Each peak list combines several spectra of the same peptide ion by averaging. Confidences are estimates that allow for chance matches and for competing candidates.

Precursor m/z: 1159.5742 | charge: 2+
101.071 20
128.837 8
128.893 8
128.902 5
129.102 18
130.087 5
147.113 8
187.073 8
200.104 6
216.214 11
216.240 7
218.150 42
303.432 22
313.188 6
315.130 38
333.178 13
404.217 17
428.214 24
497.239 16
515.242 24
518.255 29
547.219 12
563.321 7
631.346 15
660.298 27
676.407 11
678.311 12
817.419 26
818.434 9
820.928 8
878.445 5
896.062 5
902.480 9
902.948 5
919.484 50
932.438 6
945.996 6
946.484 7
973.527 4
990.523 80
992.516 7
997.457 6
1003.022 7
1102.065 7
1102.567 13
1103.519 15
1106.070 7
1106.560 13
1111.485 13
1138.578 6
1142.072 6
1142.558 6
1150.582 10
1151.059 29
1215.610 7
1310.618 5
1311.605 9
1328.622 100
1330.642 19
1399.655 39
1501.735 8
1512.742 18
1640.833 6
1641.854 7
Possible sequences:
- DAQLSYKLAPQGNDWLNADAK 0.99
PTMs: none
Elemental formula: C102H156N28O34
Calculated mass: 2317.1339 Da
Intensity explained: 80%
Stretches of unproven order: P10-Q11, G12-N13
Fragment annotation: 101.07 Q immonium, 129.10 y1-H2O, 130.09 y1-NH3, 147.11 y1, 187.07 b2, 200.10 AQ internal, 218.15 y2, 313.19 AQL internal, 315.13 b3, 333.18 y3, 404.22 y4, 428.21 b4, 497.24 b5-H2O, 515.24 b5, 518.26 y5, 631.35 y6, 660.30 b6-H2O, 678.31 b6, 817.42 y7, 818.43 y7 13C, 820.93 y15^2+, 902.48 y16^2+, 919.48 b8, 932.44 y8, 946.00 y17^2+, 946.48 y17^2+ 13C, 973.53 b9-NH3, 990.52 b9, 1102.07 y20^2+, 1102.57 y20^2+ 13C, 1103.52 y10, 1150.58 p-H2O^2+, 1151.06 p-NH3^2+, 1215.61 b11, 1310.62 y12-H2O, 1311.61 y12-NH3, 1328.62 y12, 1399.66 y13, 1501.74 b14, 1512.74 y14, 1640.83 y15, 1641.85 y15 13C

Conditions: The sample under study is from Escherichia coli. Fragment ions were generated by HCD.